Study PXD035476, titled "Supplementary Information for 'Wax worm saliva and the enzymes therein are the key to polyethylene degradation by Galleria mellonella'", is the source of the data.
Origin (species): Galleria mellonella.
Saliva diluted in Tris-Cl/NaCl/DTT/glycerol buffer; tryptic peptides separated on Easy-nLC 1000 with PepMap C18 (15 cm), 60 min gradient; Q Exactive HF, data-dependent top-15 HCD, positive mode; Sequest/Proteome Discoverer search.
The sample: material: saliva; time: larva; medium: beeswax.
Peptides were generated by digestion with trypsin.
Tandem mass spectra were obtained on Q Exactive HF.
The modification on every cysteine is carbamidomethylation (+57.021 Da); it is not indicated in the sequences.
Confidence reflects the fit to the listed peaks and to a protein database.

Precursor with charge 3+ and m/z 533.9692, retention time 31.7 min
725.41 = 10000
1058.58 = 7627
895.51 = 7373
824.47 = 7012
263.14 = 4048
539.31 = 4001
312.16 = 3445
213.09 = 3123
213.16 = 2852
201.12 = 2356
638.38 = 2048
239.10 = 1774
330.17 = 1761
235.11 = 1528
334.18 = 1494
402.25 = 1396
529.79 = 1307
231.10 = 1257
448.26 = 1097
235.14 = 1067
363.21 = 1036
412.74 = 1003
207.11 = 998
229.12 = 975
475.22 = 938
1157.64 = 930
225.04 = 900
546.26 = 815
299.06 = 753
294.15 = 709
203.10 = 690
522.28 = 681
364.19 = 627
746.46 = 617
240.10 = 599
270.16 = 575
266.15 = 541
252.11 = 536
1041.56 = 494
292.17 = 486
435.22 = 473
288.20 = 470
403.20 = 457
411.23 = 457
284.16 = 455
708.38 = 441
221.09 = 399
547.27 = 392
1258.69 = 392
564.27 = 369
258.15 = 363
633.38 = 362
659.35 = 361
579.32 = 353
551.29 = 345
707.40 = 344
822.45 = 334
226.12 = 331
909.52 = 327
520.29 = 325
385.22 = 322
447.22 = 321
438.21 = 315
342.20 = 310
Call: IVETVYAVSVHNIR
Assignment confidence: 0.99
Calculated mass: 1598.8780 Da
Matched intensity: 85%
Bonds covered: 11 of 13
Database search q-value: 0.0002
Stretches of unproven order: I1-V2, I13-R14
Peak annotations: 201.12 int(TV), 203.10 int(ET-CO), 207.11 int(YA-CO), 213.09 int(ET-H2O), 213.16 b2, 229.12 int(VE), 231.10 int(ET), 235.11 int(YA), 235.14 int(VY-CO), 252.11 int(HN), 258.15 int(AVS), 263.14 int(VY), 270.16 y4 2+, 288.20 y2, 312.16 int(VET-H2O), 330.17 int(VET), 334.18 int(VYA), 342.20 b3, 363.21 y6 2+, 364.19 int(TVY), 385.22 y3-NH3, 402.25 y3, 412.74 y7 2+, 435.22 int(TVYA), 438.21 int(SVHN), 448.26 y8 2+, 522.28 y4-NH3, 529.79 y9 2+, 539.31 y4, 579.32 y10 2+, 638.38 y5, 708.38 y6-NH3, 725.41 y6, 824.47 y7, 895.51 y8, 1041.56 y9-NH3, 1058.58 y9, 1157.64 y10, 1258.69 y11